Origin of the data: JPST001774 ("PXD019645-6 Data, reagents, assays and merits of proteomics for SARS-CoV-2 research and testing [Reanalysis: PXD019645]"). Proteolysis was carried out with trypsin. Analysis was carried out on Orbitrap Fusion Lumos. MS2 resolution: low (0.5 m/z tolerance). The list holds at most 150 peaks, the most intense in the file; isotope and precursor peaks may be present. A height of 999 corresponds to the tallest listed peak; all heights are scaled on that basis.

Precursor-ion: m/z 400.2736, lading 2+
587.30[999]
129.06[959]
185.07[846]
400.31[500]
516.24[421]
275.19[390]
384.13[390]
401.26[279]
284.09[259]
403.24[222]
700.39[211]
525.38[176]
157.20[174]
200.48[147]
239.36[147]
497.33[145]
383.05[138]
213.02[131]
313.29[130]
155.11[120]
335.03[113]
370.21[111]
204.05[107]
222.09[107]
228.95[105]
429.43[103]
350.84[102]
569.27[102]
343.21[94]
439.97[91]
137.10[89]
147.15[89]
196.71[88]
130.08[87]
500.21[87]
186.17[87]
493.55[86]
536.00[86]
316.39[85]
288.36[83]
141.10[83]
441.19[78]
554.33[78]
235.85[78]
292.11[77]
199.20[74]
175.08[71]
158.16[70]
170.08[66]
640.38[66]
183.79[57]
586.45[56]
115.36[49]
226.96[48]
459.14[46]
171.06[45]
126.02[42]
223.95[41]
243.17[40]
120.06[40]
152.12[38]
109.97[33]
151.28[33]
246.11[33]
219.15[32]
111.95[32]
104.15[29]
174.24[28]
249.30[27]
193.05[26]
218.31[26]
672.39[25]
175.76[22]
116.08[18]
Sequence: VIALKAGK, probability 99%
Modified residues: none
Molecular formula: C37H70N10O9
Calculated mass: 798.5327 Da
Precursor mass error: -0.1 ppm
Share of listed intensity explained: 49%
Observed mass: 798.533 Da
Residues the ladder does not order: none
Annotated peaks: 129.06 (y1-H2O), 147.15 (y1), 185.07 (a2), 204.05 (y2), 213.02 (b2), 275.19 (y3), 284.09 (b3), 350.84 (y7^2), 403.24 (y4), 497.33 (a5), 516.24 (y5), 525.38 (b5), 587.30 (y6), 700.39 (y7)